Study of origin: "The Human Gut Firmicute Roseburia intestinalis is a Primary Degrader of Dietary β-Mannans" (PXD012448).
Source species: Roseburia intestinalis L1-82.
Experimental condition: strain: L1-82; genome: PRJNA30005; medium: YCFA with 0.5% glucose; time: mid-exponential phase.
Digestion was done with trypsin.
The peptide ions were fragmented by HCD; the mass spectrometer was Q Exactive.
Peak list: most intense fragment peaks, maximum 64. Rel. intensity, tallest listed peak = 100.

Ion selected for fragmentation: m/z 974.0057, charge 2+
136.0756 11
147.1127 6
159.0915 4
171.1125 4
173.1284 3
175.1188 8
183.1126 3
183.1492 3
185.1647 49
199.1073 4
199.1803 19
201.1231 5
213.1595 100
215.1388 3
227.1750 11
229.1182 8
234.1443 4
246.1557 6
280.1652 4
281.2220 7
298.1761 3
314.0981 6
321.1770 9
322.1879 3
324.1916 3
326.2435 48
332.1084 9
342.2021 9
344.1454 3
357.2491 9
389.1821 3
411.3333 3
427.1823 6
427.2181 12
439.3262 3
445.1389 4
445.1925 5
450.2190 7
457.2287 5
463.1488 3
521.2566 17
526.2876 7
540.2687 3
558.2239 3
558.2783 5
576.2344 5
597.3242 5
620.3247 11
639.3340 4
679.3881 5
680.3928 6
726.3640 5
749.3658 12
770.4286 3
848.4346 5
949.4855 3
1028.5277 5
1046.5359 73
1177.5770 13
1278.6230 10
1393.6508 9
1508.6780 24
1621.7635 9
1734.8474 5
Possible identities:
1) IVLIDDTMPTVEVAESSK 0.99
Modified residues: none
Formula: C84H143N19O31S
Error: +2.6 ppm
Cleavages seen: 16 of 17
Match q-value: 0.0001
Taxon: Roseburia intestinalis
Observed mass: 1945.997 Da
Order not shown by the fragments: I1-V2
Fragment annotation: 213.16 [b2] | 1046.54 [y10] | 185.16 [a2] | 326.24 [b3] | 1508.68 [y14] | 199.18 [int(LI-CO)] | 521.26 [y5] | 1177.58 [y11] | 427.22 [int(PTVE)] | 749.37 [y7] | 620.32 [y6] | 227.18 [int(LI)] | 1278.62 [y12] | 342.20 [int(LID)] | 332.11 [int(DDT)] | 1393.65 [y13] | 1621.76 [y15] | 321.18 [y3] | 229.12 [int(ID)] | 450.22 [y4] | 526.29 [int(PTVEV)] | 314.10 [int(DDT-H2O)] | 147.11 [y1] | 201.12 [int(TV)] | 457.23 [int(LIDD)] | 445.19 [int(IDDT)] | 597.32 [int(PTVEVA)] | 1734.85 [y16] | 1028.53 [y10-H2O] | 848.43 [y8] | 234.14 [y2] | 280.17 [int(PTV-H2O)] | 171.11 [int(VA)] | 199.11 [int(PT)] | 173.13 [int(TV-CO)] | 463.15 [int(DDTM)] | 770.43 [b7] | 344.15 [int(IDD)] | 949.49 [y9] | 411.33 [a4] | 298.18 [int(PTV)] | 439.33 [b4] | 183.11 [int(TV-H2O)]